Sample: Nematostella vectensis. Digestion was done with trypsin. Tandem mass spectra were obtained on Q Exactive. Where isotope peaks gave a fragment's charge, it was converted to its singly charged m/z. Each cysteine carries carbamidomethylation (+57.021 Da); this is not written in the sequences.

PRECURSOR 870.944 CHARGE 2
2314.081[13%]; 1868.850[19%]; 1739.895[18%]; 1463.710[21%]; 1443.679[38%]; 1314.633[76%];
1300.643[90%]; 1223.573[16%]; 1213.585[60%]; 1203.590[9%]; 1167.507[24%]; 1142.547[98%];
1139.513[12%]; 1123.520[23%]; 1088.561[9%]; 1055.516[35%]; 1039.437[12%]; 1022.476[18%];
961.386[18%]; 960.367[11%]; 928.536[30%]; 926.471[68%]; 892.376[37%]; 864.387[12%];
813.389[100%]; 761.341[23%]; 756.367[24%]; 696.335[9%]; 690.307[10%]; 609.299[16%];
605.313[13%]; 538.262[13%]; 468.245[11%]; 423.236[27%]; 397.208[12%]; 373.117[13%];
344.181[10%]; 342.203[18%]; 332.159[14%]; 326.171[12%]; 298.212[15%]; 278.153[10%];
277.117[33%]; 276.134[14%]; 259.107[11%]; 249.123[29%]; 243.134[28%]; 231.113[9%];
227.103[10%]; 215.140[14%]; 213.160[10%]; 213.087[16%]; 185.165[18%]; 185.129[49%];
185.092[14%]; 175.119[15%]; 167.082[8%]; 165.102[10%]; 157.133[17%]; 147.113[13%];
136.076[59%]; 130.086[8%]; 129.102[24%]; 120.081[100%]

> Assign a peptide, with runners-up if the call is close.
LALETASELGFADFTR [secure, 99%]

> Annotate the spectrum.
120.081 → immonium F
157.133 → a2
175.119 → y1
185.129 → b2
215.140 → internal LE-CO
231.113 → internal FT-H2O
243.134 → internal LE
249.123 → internal FT
276.134 → internal GFA
298.212 → b3
326.171 → internal LET-H2O
344.181 → internal LET
423.236 → y3
538.262 → y4
609.299 → y5
756.367 → y6
813.389 → y7
926.471 → y8
1055.516 → y9
1142.547 → y10
1213.585 → y11
1300.643 → b13-H2O
1314.633 → y12
1443.679 → y13